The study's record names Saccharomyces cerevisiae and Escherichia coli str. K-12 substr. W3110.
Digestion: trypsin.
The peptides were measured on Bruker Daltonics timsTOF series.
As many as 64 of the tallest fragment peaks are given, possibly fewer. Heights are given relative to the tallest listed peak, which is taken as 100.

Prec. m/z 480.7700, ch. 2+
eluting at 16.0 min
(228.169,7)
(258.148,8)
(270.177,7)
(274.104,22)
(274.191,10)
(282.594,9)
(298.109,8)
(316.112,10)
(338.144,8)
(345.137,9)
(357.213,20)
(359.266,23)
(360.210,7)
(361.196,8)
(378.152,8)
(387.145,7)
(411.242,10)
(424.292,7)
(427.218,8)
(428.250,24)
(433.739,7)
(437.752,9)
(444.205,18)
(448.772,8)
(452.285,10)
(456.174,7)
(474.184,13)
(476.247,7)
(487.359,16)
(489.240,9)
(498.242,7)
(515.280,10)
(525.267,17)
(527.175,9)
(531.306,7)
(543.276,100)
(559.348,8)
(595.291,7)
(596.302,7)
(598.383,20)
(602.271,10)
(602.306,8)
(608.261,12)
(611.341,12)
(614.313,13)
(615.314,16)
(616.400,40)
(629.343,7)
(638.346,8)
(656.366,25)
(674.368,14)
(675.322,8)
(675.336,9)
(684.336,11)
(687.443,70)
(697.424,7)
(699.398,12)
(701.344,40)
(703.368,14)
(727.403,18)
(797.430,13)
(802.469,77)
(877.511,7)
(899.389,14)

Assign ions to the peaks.
359.266 is y3 +VIK | 487.359 is y4 +K | 616.400 is y5 +E | 687.443 is y6 +A | 802.469 is y7 +D | 274.104 is b3 +SAD | 345.137 is b4 +A | 474.184 is b5 +E | 602.271 is b6 +K | 701.344 is b7 +V | 598.383 is y5-H2O | 428.250 is y8-H2O++ | 456.174 is b5-H2O | 316.112 is internal-DAE | 357.213 is internal-EKV | 444.205 is internal-DAEK

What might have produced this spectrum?
SADAEKVIK
Confidence: near certain
Alternatives: n/a

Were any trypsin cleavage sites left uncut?
1 missed, following K6.